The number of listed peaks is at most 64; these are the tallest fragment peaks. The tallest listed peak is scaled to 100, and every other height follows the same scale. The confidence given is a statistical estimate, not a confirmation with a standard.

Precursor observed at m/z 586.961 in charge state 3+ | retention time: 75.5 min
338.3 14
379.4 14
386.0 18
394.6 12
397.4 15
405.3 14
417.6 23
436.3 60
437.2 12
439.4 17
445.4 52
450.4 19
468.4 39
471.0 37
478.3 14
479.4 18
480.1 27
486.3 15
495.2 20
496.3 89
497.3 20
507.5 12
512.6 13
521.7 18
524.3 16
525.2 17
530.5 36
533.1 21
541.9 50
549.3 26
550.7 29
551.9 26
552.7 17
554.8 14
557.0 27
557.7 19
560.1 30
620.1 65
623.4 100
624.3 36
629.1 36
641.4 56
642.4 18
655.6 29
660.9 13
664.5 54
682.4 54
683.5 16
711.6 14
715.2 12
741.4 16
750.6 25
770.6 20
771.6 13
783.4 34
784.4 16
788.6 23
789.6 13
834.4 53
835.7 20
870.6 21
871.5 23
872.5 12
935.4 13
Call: QLATAGVFTSTDAGTYR - 0.99
Molecular formula: C76H119N21O27; Matched intensity: 38%; Backbone bonds with an ion: 8 of 16; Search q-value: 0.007; Order not shown by the fragments: Q1-V7, D12-A13, Y16-R17
Assigned peaks:
338.3 14 y2
379.4 14 n/a
386.0 18 n/a
394.6 12 n/a
397.4 15 n/a
405.3 14 n/a
417.6 23 n/a
436.3 60 n/a
437.2 12 n/a
439.4 17 n/a
445.4 52 b9^2
450.4 19 n/a
468.4 39 n/a
471.0 37 n/a
478.3 14 y4-18
479.4 18 n/a
480.1 27 n/a
486.3 15 y9^2
495.2 20 n/a
496.3 89 y4
497.3 20 y4 M+1
507.5 12 n/a
512.6 13 n/a
521.7 18 n/a
524.3 16 n/a
525.2 17 n/a
530.5 36 b11-18^2
533.1 21 n/a
541.9 50 n/a
549.3 26 y5-18
550.7 29 n/a
551.9 26 n/a
552.7 17 n/a
554.8 14 n/a
557.0 27 n/a
557.7 19 n/a
560.1 30 y10^2
620.1 65 n/a
623.4 100 b7-18 or b13-18^2
624.3 36 n/a
629.1 36 n/a
641.4 56 b7
642.4 18 b7 M+1
655.6 29 n/a
660.9 13 b14^2
664.5 54 n/a
682.4 54 y6
683.5 16 y6 M+1
711.6 14 b15^2
715.2 12 n/a
741.4 16 n/a
750.6 25 n/a
770.6 20 n/a
771.6 13 n/a
783.4 34 y7
784.4 16 y7 M+1
788.6 23 n/a
789.6 13 n/a
834.4 53 n/a
835.7 20 n/a
870.6 21 n/a
871.5 23 b9-18
872.5 12 b9-18 M+1
935.4 13 n/a

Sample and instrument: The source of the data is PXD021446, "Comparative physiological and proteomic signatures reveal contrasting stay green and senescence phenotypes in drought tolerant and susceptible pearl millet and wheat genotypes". The study covers Triticum aestivum and [Pennisetum] glaucum subsp. monodii. Sample details: extract: total protein, SDS-PAGE pre-fractionated, in-gel tryptic digest. Digestion was done with trypsin. The fragmentation method was CID, and the measurements were made on LTQ Orbitrap Elite. Fragment masses are of low resolution, good to about 0.5 m/z.